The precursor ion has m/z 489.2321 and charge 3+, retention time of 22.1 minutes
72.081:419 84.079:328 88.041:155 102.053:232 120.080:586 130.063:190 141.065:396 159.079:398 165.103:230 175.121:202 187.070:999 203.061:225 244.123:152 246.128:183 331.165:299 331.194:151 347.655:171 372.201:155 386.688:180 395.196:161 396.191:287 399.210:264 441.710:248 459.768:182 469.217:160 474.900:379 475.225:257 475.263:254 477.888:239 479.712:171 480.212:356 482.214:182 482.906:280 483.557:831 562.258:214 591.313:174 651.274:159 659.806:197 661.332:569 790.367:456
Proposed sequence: FDKDGNQWK[Carbamyl]ER
Reliability: 40%
Alternatives: none of these 60%
Observed mass: 1464.674 Da
Peaks accounted for:
72.081 419 unassigned
84.079 328 imm. K-NH3
88.041 155 unassigned
102.053 232 unassigned
120.080 586 imm. F
130.063 190 unassigned
141.065 396 unassigned
159.079 398 unassigned
165.103 230 unassigned
175.121 202 y1+
187.070 999 unassigned
203.061 225 unassigned
244.123 152 unassigned
246.128 183 unassigned
331.165 299 unassigned
331.194 151 unassigned
347.655 171 unassigned
372.201 155 unassigned
386.688 180 y5-NH3++
395.196 161 unassigned
396.191 287 unassigned
399.210 264 unassigned
441.710 248 unassigned
459.768 182 unassigned
469.217 160 unassigned
474.900 379 unassigned
475.225 257 unassigned
475.263 254 y3+
477.888 239 unassigned
479.712 171 unassigned
480.212 356 unassigned
482.214 182 unassigned
482.906 280 unassigned
483.557 831 precursor-NH3+++
562.258 214 unassigned
591.313 174 unassigned
651.274 159 unassigned
659.806 197 y10++
661.332 569 y4+
790.367 456 unassigned

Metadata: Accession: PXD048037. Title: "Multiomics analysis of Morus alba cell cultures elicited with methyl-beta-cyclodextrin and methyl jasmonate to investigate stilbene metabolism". Biological source: Morus alba. Recorded for this sample: material: suspension culture cells; extract: total protein, phenol extraction, tryptic digest. For digestion, trypsin was used. Recorded with CID fragmentation (instrument: 6550 iFunnel Q-TOF LC/MS).